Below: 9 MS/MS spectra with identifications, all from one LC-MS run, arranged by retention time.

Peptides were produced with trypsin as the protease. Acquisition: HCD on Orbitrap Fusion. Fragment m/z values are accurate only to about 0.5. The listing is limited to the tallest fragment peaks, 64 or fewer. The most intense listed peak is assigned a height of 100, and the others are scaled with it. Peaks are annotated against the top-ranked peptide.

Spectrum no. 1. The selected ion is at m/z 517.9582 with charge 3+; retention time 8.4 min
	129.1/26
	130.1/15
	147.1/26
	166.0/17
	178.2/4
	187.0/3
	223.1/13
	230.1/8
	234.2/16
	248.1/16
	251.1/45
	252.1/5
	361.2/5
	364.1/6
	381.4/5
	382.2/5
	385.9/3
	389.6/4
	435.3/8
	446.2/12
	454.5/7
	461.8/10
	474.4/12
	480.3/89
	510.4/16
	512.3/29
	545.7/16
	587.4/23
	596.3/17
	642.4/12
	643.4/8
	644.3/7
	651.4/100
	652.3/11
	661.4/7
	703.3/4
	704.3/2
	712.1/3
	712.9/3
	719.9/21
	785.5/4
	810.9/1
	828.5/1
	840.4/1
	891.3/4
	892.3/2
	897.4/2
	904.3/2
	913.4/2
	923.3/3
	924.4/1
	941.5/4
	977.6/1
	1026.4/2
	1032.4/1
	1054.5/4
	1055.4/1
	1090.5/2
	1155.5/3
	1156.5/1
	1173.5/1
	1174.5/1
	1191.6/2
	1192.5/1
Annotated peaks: 129.1 [y1-H2O+], 147.1 [y1+], 223.1 [a2+], 230.1 [y2-H2O+], 248.1 [y2+], 251.1 [b2+], 361.2 [y3+], 364.1 [b3+], 446.2 [b7++], 480.3 [y12+++], 510.4 [b8++], 512.3 [parent-H2O+++], 545.7 [b9++], 587.4 [b10-H2O++], 596.3 [b10++], 642.4 [y11-H2O++], 651.4 [y11++], 661.4 [y6+], 703.3 [b12++], 719.9 [y12++], 891.3 [b7+], 892.3 [b7+ isotope], 1032.4 [y9+], 1090.5 [b9+], 1191.6 [b10+], 1192.5 [b10+ isotope]
Peptide: LHLRQNEQATLTK (99%)
Elemental formula: C66H114N22O21; Observed mass: 1550.853 Da

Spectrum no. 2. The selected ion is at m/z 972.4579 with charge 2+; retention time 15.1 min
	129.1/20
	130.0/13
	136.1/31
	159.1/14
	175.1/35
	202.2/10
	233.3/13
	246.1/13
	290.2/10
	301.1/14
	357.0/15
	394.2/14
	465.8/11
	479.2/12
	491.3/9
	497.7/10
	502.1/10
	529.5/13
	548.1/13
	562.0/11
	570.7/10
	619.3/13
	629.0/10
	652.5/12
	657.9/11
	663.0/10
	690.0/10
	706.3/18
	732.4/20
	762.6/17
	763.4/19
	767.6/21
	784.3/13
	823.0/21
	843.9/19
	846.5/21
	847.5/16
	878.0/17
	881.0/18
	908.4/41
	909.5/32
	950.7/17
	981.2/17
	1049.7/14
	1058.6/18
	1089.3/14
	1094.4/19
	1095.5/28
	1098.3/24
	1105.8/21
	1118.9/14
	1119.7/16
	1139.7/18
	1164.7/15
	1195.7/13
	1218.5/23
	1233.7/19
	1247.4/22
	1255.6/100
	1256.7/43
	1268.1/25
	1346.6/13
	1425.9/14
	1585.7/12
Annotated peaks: 159.1 [W immonium], 175.1 [y1+], 290.2 [y2+], 394.2 [b4-H2O+], 619.3 [y5+], 846.5 [y8+], 1089.3 [y10+], 1098.3 [b9+], 1218.5 [y11+], 1346.6 [y12+]
Peptide: (-17.03)-QQATWKEKDGAVEAEDR (99%)
Elemental formula: C82H126N24O31; Observed mass: 1942.901 Da

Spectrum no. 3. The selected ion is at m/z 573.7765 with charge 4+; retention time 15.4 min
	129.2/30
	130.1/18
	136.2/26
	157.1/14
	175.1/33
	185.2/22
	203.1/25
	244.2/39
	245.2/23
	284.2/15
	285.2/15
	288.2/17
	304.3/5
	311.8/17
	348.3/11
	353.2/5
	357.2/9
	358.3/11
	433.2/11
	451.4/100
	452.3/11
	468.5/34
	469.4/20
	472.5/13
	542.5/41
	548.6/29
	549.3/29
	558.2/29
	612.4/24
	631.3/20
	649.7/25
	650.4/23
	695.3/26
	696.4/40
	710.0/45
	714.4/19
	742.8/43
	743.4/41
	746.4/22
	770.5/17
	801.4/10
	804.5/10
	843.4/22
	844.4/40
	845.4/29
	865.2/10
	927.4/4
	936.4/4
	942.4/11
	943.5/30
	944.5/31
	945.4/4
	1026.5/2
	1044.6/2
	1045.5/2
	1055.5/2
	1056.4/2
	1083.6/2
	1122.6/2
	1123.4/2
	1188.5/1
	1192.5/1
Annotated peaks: 129.2 [a1+ or y1-H2O+], 136.2 [Y immonium], 348.3 [y5++], 358.3 [a3+], 433.2 [y7++], 468.5 [b8++], 542.5 [b9++], 612.4 [b11-H2O++], 649.7 [b12++], 695.3 [y5+], 714.4 [b13++], 742.8 [b14++], 865.2 [y7+], 936.4 [b8+], 1055.5 [a9+], 1083.6 [b9+], 1122.6 [y10+], 1123.4 [y10+ isotope]
Peptide: RQTLGQHDFSAGEGLYTHM(+15.99)K (90%)
Elemental formula: C98H150N30O32S; Observed mass: 2291.077 Da

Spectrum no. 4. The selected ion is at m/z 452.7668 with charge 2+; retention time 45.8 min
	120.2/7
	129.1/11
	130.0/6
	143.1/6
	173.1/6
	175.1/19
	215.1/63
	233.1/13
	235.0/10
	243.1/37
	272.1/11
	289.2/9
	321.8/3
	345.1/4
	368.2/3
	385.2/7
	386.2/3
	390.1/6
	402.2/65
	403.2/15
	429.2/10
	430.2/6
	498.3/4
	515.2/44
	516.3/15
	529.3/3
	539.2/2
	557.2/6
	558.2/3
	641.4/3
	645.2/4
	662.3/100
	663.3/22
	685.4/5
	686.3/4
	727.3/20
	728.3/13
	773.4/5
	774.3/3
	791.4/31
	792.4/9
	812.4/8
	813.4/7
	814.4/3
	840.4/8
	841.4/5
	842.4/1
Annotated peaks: 120.2 [F immonium], 175.1 [y1+], 215.1 [a2+], 243.1 [b2+], 272.1 [y2-NH3+], 289.2 [y2+], 385.2 [y3-NH3+], 390.1 [b3+], 402.2 [y3+], 403.2 [y3+ isotope], 498.3 [y4-NH3+], 515.2 [y4+], 516.3 [y4+ isotope], 662.3 [y5+], 663.3 [y5+ isotope], 773.4 [y6-H2O+], 791.4 [y6+], 792.4 [y6+ isotope]
Peptide: LEFIINR (98%)
Elemental formula: C42H69N11O11; Observed mass: 903.519 Da

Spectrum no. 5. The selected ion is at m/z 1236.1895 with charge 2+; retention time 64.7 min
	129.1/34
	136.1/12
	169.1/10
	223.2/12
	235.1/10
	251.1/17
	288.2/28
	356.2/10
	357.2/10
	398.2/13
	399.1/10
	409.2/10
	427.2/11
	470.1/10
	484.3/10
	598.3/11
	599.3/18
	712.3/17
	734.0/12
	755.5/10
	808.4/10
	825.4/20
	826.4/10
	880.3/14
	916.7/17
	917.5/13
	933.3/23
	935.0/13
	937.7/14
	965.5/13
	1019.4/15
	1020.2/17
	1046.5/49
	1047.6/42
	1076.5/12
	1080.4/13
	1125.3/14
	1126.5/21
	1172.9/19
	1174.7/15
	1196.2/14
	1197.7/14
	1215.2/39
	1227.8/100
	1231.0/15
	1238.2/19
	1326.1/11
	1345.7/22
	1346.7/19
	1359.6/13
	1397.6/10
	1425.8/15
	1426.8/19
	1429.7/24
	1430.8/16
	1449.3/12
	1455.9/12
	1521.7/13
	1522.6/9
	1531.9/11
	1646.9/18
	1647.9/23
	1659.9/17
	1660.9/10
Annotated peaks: 129.1 [b2+], 288.2 [y2+], 356.2 [b4+], 409.2 [b5-H2O+], 427.2 [b5+], 484.3 [b6+], 599.3 [b7+], 712.3 [b8+], 808.4 [b9-NH3+], 825.4 [b9+], 826.4 [b9+ isotope], 1046.5 [y9+], 1126.5 [b12+], 1174.7 [y10+], 1345.7 [y12+], 1346.7 [y12+ isotope], 1425.8 [b15+], 1646.9 [y15+]
Peptide: AGVKAGDIITSLNGKPLNSFAELR (99%)
Elemental formula: C109H183N31O34; Observed mass: 2470.364 Da

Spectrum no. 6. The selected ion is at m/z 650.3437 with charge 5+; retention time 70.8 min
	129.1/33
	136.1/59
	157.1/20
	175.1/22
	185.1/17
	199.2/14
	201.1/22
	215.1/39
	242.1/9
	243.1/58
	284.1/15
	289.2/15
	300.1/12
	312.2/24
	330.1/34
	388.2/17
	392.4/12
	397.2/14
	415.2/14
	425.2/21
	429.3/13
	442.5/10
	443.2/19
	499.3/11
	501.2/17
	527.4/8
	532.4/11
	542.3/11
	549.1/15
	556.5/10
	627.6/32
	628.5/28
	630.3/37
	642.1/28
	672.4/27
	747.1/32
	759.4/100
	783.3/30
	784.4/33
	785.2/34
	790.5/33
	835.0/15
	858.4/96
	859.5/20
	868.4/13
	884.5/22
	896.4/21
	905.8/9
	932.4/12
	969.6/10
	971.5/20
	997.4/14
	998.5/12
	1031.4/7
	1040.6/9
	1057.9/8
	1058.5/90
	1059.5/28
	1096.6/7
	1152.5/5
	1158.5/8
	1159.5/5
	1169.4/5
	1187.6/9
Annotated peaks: 136.1 [Y immonium], 157.1 [y1-H2O+], 175.1 [y1+], 388.2 [b3-NH3+], 392.4 [b6++], 499.3 [y8++], 527.4 [y14+++], 532.4 [y4+], 549.1 [b9++ or y9++], 747.1 [y20+++], 783.3 [b6+], 784.4 [b13++], 785.2 [y21+++], 790.5 [y14++], 835.0 [b14++], 884.5 [y7+], 896.4 [b7+], 905.8 [y16++], 969.6 [y17++], 997.4 [y8+], 1169.4 [a10+]
Peptide: M(+15.99)RTSQYLLSTLKETPADAEVISHQLMLR (90%)
Elemental formula: C140H235N39O45S2; Observed mass: 3246.682 Da

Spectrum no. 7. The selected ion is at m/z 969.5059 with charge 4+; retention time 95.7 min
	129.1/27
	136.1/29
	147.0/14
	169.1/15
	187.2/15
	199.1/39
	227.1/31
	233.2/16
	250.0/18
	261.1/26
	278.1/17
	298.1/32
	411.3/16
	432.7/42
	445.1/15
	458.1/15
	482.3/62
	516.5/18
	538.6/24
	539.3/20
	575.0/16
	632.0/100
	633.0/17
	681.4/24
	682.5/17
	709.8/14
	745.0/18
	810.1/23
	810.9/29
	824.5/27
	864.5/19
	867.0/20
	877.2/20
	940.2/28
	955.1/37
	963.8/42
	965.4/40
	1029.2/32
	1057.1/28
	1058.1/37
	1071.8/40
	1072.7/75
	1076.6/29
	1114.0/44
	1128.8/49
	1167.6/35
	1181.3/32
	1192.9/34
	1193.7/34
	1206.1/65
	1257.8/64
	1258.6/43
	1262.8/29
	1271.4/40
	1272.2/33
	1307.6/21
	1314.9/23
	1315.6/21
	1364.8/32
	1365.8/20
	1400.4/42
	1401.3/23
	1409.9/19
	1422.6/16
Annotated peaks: 432.7 [b8++], 482.3 [b9++], 539.3 [b10++], 632.0 [b12++], 681.4 [b13++], 810.9 [b15++], 824.5 [y14++], 864.5 [b8+], 867.0 [b16++], 955.1 [y16++], 1071.8 [y18++], 1076.6 [b10+], 1128.8 [y19++], 1192.9 [y20++], 1257.8 [y21++], 1262.8 [b12+], 1307.6 [y22++], 1364.8 [y23++ or b24++], 1400.4 [y24++], 1422.6 [b25++]
Peptide: SGLRHAIEVLADVEEISFNFFHSEDVVRHPVVAR (90%)
Elemental formula: C174H268N50O51; Observed mass: 3873.994 Da

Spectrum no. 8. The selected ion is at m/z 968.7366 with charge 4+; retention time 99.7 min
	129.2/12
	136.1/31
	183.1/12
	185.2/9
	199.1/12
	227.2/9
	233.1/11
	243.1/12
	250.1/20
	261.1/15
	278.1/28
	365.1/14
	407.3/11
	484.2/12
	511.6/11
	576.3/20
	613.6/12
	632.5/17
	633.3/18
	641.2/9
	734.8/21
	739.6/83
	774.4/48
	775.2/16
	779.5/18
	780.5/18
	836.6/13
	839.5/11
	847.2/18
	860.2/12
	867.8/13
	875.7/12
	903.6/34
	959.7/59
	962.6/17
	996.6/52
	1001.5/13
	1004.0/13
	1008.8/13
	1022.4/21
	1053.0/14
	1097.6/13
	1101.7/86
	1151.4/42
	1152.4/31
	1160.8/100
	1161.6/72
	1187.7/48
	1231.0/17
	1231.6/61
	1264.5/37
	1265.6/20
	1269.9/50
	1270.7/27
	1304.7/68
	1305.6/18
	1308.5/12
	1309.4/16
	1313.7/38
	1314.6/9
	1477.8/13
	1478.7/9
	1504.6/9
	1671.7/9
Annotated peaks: 136.1 [Y immonium], 233.1 [a2+], 243.1 [b2-H2O+], 261.1 [b2+], 511.6 [b8++], 576.3 [b9++], 734.8 [y21+++], 774.4 [y7+], 775.2 [y7+ isotope], 867.8 [y17++], 903.6 [y18++], 996.6 [y19++], 1022.4 [b8+], 1053.0 [y20++], 1101.7 [y21++], 1151.4 [b9+], 1152.4 [b9+ isotope], 1187.7 [y23++], 1231.6 [y24++], 1264.5 [b10+], 1265.6 [b10+ isotope], 1304.7 [y25++ or y13+], 1504.6 [y15+]
Peptide: FLRTPEYDELFSGDPIWATESIGGMGLDGRTLVTK (90%)
Elemental formula: C174H267N43O55S; Observed mass: 3870.917 Da

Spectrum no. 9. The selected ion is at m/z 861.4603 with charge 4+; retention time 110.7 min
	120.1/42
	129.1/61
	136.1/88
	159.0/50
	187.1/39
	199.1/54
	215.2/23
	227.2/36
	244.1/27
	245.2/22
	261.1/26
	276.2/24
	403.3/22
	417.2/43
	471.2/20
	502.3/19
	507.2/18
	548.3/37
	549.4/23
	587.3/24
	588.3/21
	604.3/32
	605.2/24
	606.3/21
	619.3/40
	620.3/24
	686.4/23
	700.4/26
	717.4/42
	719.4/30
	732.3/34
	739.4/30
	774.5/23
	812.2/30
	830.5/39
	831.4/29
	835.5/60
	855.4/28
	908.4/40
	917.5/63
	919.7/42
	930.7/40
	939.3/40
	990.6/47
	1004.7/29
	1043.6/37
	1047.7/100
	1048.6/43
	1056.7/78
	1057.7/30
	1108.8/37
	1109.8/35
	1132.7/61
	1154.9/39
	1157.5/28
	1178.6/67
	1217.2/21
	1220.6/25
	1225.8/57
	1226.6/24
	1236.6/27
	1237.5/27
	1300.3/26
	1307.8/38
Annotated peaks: 120.1 [F immonium], 129.1 [y1-H2O+], 136.1 [Y immonium], 276.2 [y2+], 502.3 [y4+], 587.3 [b5-NH3+], 604.3 [b5+], 700.4 [b6-NH3+], 717.4 [b6+], 830.5 [b7+], 835.5 [y15++], 917.5 [y16++], 990.6 [y17++], 1043.6 [y9+], 1047.7 [y18++], 1056.7 [b28+++], 1132.7 [y20++], 1225.8 [y22++], 1236.6 [b11+]
Peptide: QAEFQILYGEGINFYGELVDLGVKEKLIEK (90%)
Elemental formula: C160H248N36O48; Observed mass: 3441.812 Da